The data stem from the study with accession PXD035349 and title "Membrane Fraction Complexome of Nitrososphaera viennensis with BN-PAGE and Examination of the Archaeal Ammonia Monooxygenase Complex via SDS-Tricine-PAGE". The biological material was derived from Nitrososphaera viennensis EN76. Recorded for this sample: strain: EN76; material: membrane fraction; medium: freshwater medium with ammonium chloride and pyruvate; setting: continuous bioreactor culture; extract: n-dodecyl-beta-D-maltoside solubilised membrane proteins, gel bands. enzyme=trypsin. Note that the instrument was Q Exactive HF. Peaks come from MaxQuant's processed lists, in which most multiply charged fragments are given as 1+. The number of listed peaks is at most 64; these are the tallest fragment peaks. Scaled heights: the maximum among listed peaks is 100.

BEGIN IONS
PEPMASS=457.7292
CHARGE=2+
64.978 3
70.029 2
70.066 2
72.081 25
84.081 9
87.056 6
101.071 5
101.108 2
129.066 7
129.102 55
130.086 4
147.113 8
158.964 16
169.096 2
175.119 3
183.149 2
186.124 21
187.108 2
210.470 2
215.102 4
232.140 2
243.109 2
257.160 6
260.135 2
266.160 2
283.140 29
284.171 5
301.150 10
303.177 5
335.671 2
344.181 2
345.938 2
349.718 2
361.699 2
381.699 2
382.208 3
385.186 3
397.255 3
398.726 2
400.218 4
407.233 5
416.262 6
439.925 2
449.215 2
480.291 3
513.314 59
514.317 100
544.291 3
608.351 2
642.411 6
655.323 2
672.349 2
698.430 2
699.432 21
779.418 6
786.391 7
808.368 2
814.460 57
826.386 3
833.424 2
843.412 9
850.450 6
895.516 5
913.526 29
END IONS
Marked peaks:
y1 147.11
y2 284.17
y3 397.26
y4 544.29
y5 672.35
y6 786.39
y7 843.41
b2 129.07
b3 243.11
y1-H2O 129.10
y1-NH3 130.09
y2-H2O 266.16
y4-CH4SO 480.29
y5-CH4SO 608.35
y5-NH3 655.32
y6-NH3++ 385.19
y7-CH4SO 779.42
y7-NH3 826.39
a2 101.07
p-NH3++ 449.22
imm K-NH3 84.08
imm N 87.06
imm K 101.11
Top candidate: AGNQM[+15.9949]LHK
Assignment confidence: 0.90
Lower-ranked matches: none found
Modified residues: oxidation on M5 | Elemental formula: C37H63N13O12S | Monoisotopic mass: 913.4440 Da | Backbone bonds with an ion: 7 of 7 | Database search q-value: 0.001 | Observed mass: 913.444 Da | Peptide ends: one end was not made by the enzyme | Order not fixed by the main ion series: none